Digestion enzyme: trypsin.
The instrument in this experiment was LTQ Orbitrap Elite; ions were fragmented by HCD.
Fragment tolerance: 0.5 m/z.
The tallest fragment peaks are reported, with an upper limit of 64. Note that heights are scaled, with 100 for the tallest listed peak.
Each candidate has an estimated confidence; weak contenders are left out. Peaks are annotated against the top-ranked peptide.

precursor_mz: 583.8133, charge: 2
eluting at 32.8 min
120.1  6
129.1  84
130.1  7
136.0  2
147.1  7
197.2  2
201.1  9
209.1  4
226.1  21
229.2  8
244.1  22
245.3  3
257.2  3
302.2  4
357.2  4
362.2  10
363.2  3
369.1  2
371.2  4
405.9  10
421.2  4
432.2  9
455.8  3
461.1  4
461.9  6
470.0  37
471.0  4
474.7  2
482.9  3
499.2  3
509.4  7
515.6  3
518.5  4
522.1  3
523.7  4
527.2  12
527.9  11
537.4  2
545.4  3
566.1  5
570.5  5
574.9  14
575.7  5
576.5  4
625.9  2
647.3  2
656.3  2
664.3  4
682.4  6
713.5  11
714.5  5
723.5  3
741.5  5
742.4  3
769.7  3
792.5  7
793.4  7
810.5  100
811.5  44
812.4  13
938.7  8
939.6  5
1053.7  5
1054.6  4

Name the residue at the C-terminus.
Lysine, i.e. K.

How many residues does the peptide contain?
It has 10 residues.

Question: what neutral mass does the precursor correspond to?
1165.612 Da, which is the difference m/z − 1.00728 multiplied by 2.

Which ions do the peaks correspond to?
810.5 -> y7 | 129.1 -> y1-18 | 811.5 -> y7 M+1 | 470.0 -> y8^2+ | 574.9 -> p-18^2+ | 527.2 -> y9^2+ | 713.5 -> y6 | 362.2 -> y3 | 405.9 -> y7^2+ | 201.1 -> a2 | 938.7 -> y8 | 229.2 -> b2 | 792.5 -> y7-18 | 793.4 -> y7-17 | 147.1 -> y1 | 509.4 -> y4 | 120.1 -> immonium F | 714.5 -> y6 M+1 | 1053.7 -> y9 | 939.6 -> y8 M+1 | 257.2 -> y2-18 | 363.2 -> y3 M+1 | 656.3 -> y5

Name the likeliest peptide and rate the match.
IDKPGFFSQK
Match confidence: 99%

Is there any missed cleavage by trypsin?
Zero missed sites.

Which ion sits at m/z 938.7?
m/z 938.7 is labelled y8, which refers to the last 8 residues (KPGFFSQK), charge 1+.